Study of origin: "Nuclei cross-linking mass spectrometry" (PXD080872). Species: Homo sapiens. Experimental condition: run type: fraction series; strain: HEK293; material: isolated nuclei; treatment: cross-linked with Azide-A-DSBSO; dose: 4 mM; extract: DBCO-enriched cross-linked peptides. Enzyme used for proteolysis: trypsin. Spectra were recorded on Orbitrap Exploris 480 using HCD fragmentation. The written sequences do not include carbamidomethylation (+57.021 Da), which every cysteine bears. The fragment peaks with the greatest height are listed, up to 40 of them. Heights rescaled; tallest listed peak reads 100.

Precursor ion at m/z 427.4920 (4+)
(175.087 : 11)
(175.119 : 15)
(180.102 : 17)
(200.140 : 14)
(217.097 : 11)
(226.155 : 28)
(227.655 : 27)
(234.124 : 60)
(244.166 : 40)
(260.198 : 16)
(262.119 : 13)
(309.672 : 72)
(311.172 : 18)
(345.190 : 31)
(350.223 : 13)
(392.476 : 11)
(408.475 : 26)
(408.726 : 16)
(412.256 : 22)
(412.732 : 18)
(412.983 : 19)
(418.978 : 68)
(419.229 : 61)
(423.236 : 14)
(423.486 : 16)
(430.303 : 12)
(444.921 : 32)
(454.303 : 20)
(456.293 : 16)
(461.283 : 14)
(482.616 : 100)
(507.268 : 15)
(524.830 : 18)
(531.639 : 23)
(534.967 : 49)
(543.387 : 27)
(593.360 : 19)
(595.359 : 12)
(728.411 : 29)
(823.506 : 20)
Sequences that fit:
- NFLM[+15.9949]HPKPSGKPLPK, probability 99%
Mods: oxidation on M4
Molecular formula: C79H127N21O19S
Explained intensity: 45%
Measured neutral mass: 1705.939 Da
Termini: one end was not made by the enzyme
Stretches of unproven order: P6-K7, P8-K11, P12-L13, P14-K15
Matched peaks:
y_2-H2O	226.155
y_4 2+	227.655
a_2	234.124
y_2	244.166
b_2	262.119
y_10 3+	350.223
y_8 2+	412.256
precursor-NH3 4+	423.236
precursor-NH3 4+ M+1	423.486
y_12 3+	444.921
y_4	454.303
y_13 3+	482.616
y_10 2+	524.830
y_14 3+	531.639
y_11 2+	593.360
int(PKPSGK)	595.359
y_8	823.506